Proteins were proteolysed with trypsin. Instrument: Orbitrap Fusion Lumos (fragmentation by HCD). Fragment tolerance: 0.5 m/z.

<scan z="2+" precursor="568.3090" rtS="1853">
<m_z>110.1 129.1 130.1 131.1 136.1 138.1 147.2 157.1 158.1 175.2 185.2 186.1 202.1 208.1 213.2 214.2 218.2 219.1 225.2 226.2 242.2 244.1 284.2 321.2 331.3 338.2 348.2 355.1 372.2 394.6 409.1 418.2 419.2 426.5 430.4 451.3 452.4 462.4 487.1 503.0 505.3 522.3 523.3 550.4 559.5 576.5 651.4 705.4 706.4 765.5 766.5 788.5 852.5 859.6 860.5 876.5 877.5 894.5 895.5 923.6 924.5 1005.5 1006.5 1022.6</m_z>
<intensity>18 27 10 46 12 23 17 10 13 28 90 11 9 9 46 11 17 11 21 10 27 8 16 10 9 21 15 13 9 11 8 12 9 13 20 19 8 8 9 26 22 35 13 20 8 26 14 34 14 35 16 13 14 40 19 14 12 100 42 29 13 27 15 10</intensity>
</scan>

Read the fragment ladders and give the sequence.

Precursor m/z 568.3090 at 2+ works out to 1134.603 Da neutral mass.

The y ions, taken from the C-terminus, build up from water plus a proton (19.018):
y1 147.2: +128.2 = K/Q
y2 218.2: +71.0 = A
y3 331.3: +113.1 = L/I
y4 418.2: +86.9 = S
y5 505.3: +87.1 = S
y6 576.5: +71.2 = A
y7 705.4: +128.9 = E
y8 852.5: +147.1 = a mass that would fit F, or M(+15.99)
y9 923.6: +71.1 = A
From the last y ion to the intact peptide (MH+): 212.0 = a gap that may be D + P, or L/I + V (this step gives no order)

b series, N-terminal residue first, counted from a proton (1.007):
b2 213.2: +212.2 = a gap that may be D + P, or L/I + V (this step gives no order)
b3 284.2: +71.0 = A

Combined: (212.2 Da)A(147.1 Da)EASSLA(K/Q). These steps give only the mass of each gap. L stands for leucine or isoleucine, which have the same mass.

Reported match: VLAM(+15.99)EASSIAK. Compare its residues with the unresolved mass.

Gap 212.2 -> VL (212.152)
Gap 147.1 -> M(+15.99) (147.035)
Calculated mass 1134.595 Da; observed 1134.603 Da.

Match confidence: 0.99
What each peak is:
185.2  a2
213.2  b2
705.4  y7
923.6  y9
129.1  y1-H2O
576.5  y6
505.3  y5
218.2  y2
147.2  y1
284.2  b3
852.5  y8
706.4  y7 M+1
924.5  y9 M+1
418.2  y4
331.3  y3
559.5  p-H2O 2+
462.4  y9 2+